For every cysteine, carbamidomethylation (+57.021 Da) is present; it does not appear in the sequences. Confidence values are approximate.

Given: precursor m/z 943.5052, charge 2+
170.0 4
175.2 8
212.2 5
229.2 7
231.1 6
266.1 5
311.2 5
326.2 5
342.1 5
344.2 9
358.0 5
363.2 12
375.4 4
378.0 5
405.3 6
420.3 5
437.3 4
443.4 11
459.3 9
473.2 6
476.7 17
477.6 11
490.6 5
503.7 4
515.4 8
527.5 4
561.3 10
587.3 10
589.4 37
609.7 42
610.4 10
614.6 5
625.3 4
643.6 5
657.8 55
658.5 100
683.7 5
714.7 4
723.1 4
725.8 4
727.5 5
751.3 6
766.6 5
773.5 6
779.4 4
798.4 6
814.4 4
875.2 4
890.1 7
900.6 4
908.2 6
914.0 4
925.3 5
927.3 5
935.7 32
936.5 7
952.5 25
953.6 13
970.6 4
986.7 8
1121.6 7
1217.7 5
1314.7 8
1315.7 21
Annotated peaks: 175.2 y1 +R, 515.4 y4 +VQI, 798.4 y7 +PGE, 952.5 y9 +PG, 476.7 y9 2+, 561.3 y11 2+ +PA, 1217.7 y12 +P, 609.7 y12 2+, 1314.7 y13 +P, 657.8 y13 2+, 344.2 b3 +LTE, 443.4 b4 +V, 766.6 b7 +EPP, 326.2 b3-H2O, 953.6 y9 isotope
ID: LTEVEPPPAPGPGEVQIR [near certain, 99%]
Mods: none
Monoisotopic mass: 1884.9945 Da
Intensity explained: 34%
Bond coverage: 9 of 17
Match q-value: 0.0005
Neutral mass: 1884.996 Da
Stretches of unproven order: L1-E3, P8-A9, P10-G11, P12-E14, V15-I17

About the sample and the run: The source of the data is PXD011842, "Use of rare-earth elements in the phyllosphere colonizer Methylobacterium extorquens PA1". Sampled organism(s): Methylorubrum extorquens PA1. The sample: strain: PA1; material: bacterial cells; setting: in planta (Arabidopsis thaliana phyllosphere). Proteolysis: trypsin. Instrument: Orbitrap Fusion; fragmentation: HCD. Fragment tolerance: 0.5 m/z.